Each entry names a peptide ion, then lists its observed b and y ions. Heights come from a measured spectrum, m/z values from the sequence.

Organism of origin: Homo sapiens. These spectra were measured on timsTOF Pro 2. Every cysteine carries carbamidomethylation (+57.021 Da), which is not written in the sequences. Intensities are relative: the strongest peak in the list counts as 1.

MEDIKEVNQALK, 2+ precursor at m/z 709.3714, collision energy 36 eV
261.090|0.442 b2;331.234|0.485 y3;376.117|0.276 b3;459.293|0.380 y4;489.201|0.405 b4
573.336|0.583 y5;672.404|0.190 y6;801.446|1.000 y7;845.407|0.399 b7;929.541|0.270 y8
1042.625|0.294 y9;1157.652|0.153 y10;1158.546|0.503 b10

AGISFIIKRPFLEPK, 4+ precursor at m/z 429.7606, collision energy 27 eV
329.182|0.324 b4;620.892|1.000 y10++;672.414|0.049 b12++;730.413|0.427 y6;737.943|0.729 y12++
886.515|0.286 y7;1014.609|0.389 y8

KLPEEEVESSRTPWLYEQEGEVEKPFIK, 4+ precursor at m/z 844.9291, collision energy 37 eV
504.318|0.303 y4;588.319|0.135 y10++;597.324|1.000 b5;632.413|0.310 y5;693.349|0.845 b12++
761.456|0.542 y6;798.401|0.929 y13++;834.915|0.665 b14++;891.457|0.548 b15++;954.478|0.387 b8
972.989|0.755 b16++;996.509|0.394 y16++;1037.510|0.355 b17++;1041.510|0.168 b9;1046.588|0.077 y9
1047.033|0.865 y17++;1101.539|0.465 b18++;1175.631|0.323 y10;1194.571|0.135 b20++;1259.093|0.219 b21++

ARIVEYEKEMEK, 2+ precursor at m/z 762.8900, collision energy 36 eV
276.155|1.000 y2;407.196|0.484 y3;440.298|0.516 b4;536.238|0.421 y4;569.341|0.541 b5
732.404|0.509 b6;793.376|0.245 y6;861.446|0.447 b7;956.439|0.415 y7;989.541|0.245 b8
1118.584|0.434 b9;1184.550|0.308 y9;1378.667|0.063 b11